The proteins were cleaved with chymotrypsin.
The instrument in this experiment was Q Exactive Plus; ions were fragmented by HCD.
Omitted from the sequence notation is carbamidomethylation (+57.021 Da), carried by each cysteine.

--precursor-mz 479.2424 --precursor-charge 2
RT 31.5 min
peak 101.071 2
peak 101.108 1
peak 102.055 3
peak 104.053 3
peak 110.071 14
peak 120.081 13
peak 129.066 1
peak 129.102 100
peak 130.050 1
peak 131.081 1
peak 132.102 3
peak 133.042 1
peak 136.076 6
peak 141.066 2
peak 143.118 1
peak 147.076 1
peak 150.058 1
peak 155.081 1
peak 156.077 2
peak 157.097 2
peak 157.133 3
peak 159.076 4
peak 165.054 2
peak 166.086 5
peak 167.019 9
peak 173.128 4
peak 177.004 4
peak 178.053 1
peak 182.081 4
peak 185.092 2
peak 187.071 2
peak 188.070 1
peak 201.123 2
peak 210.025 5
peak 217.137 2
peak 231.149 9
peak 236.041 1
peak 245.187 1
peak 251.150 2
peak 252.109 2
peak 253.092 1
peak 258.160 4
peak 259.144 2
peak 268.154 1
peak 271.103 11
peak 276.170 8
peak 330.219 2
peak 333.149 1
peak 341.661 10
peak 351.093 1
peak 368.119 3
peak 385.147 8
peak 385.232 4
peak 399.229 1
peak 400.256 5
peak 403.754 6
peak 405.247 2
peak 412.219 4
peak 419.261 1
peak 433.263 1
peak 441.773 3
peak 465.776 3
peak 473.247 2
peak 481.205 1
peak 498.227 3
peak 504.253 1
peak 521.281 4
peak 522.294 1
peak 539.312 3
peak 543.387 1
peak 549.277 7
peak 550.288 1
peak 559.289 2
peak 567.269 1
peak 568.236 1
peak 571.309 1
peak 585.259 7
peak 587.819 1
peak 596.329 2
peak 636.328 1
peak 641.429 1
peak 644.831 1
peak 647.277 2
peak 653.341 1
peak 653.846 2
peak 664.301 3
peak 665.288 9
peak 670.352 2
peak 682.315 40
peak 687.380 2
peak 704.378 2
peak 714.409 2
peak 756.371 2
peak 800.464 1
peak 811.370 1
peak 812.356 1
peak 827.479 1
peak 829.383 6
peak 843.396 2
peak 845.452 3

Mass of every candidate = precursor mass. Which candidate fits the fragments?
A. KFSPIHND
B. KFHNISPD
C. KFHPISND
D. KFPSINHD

Option D.

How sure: 0.99
Peak annotations: y2 = 271.103, y3 = 385.147, y4 = 498.227, y5 = 585.259, y6 = 682.315, y6^2 = 341.661, y7 = 829.383, b2 = 276.170, b6 = 687.380, y2-H2O = 253.092, y3-NH3 = 368.119, y4-NH3 = 481.205, y5-NH3 = 568.236, y6-H2O = 664.301, y6-NH3 = 665.288, y6-NH3^2 = 333.149, y7-H2O = 811.370, y7-NH3 = 812.356, b2-H2O = 258.160, b2-NH3 = 259.144, b6-NH3 = 670.352, a1 = 101.108, int. PSIN = 412.219, int. PSINH = 549.277, immonium H = 110.071, immonium F = 120.081